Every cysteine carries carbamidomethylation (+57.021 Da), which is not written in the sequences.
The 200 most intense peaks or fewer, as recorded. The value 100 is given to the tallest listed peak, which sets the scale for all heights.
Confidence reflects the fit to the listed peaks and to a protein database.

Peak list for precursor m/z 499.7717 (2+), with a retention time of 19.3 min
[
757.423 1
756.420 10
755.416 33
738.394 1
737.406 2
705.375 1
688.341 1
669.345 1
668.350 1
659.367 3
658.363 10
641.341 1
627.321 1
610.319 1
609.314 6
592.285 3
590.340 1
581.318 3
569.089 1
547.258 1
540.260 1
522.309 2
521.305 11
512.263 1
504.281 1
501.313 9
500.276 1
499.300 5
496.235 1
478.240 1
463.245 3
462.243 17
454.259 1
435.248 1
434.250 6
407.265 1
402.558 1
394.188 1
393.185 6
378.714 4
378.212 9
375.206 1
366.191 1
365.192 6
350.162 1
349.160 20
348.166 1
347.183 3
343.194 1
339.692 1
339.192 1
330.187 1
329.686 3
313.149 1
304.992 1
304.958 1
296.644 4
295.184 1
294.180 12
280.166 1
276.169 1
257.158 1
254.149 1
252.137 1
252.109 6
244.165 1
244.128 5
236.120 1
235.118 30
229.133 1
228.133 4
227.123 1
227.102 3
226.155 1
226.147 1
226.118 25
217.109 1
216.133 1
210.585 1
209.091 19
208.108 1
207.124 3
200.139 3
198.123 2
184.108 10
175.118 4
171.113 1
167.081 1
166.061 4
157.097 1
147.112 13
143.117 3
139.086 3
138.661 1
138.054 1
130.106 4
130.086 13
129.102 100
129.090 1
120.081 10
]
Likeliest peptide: DKPHNIFK (firm)
PTMs: none
Theoretical neutral mass: 997.5345 Da
Intensity explained: 68%
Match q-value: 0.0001
Protein match: DnaJ homolog subfamily B member 1 (Dnajb1, Q9QYJ3)
Species: Mus musculus
Precursor neutral mass: 997.529 Da
Order taken from the database: D1-K2
Interpreted peaks: 147.11 [y1], 294.18 [y2], 407.27 [y3], 521.31 [y4], 658.36 [y5], 329.69 [y5^2], 755.42 [y6], 378.21 [y6^2], 244.13 [b2], 478.24 [b4], 592.29 [b5], 296.64 [b5^2], 129.10 [y1-H2O], 130.09 [y1-NH3], 276.17 [y2-H2O], 504.28 [y4-NH3], 641.34 [y5-NH3], 738.39 [y6-NH3], 226.12 [b2-H2O], 227.10 [b2-NH3], 688.34 [b6-NH3], 216.13 [a2], 349.16 [PHN internal], 365.19 [HNI internal], 462.24 [PHNI internal], 512.26 [HNIF internal], 609.31 [PHNIF internal], 120.08 [immonium F], 130.11 [y1-H2O 13C], 295.18 [y2 13C], 330.19 [y5^2 13C], 350.16 [PHN internal 13C], 366.19 [HNI internal 13C], 378.71 [y6^2 13C], 463.25 [PHNI internal 13C], 522.31 [y4 13C], 610.32 [PHNIF internal 13C], 659.37 [y5 13C], 756.42 [y6 13C], 757.42 [y6 13C2]

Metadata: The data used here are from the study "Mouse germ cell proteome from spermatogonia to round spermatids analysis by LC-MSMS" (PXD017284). The sample was taken from Mus musculus. Lysis in urea/thiourea/SDS buffer, DTT reduction, IAM alkylation, trypsin digestion; high-pH reversed-phase fractionation into five fractions; Ultimate 3000 nanoLC with Q Exactive HF data-dependent MS/MS. The sample: material: male germ cells; fraction: fraction 3. Enzyme used for proteolysis: trypsin. Precursors were fragmented using HCD; instrument: Q Exactive HF.